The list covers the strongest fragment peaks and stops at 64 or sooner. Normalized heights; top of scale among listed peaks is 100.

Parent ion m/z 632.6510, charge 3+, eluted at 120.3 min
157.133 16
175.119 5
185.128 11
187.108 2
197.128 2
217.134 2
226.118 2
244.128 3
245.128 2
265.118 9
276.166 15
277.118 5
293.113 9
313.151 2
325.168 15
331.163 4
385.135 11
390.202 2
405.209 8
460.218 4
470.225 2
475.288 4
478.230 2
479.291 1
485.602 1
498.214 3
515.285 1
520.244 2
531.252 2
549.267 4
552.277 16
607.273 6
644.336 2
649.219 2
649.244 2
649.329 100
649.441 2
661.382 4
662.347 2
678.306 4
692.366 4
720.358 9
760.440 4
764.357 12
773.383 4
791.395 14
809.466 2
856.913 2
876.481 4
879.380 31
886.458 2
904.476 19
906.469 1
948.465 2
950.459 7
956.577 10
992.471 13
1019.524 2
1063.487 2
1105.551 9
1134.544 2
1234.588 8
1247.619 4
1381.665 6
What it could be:
1. IASDKFELLDDPFETR (confidence 0.50)
2. IASDKFELIDDPFETR (confidence 0.50)
I/L variants: identical fragment masses.
Observed mass: 1894.931 Da
Assigned peaks (first sequence): a2 = 157.133, y1 = 175.119, b2 = 185.128, PF-CO internal = 217.134, DK internal = 244.128, PF internal = 245.128, y2 = 276.166, FE internal = 277.118, SDK-H2O internal = 313.151, y5(2+) = 325.168, SDK internal = 331.163, FEL internal = 390.202, y3 = 405.209, SDKF internal = 478.230, b5 = 515.285, y4 = 552.277, b6-H2O = 644.336, y5 = 649.329, b6 = 662.347, y6 = 764.357, b7-H2O = 773.383, b7 = 791.395, a8 = 876.481, y7 = 879.380, b8-H2O = 886.458, b8 = 904.476, y8 = 992.471, y9 = 1105.551, y10 = 1234.588, b11 = 1247.619, y11 = 1381.665

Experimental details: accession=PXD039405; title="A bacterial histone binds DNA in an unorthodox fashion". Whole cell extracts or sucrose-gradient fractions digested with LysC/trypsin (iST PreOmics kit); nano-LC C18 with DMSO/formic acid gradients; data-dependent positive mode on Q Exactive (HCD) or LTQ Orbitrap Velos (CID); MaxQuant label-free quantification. The sample: organism: Bdellovibrio bacteriovorus; material: cells; extract: whole cell extract; method: Q Exactive, HCD, 120 min gradient. Proteolysis: trypsin. The peptide ions were fragmented by HCD.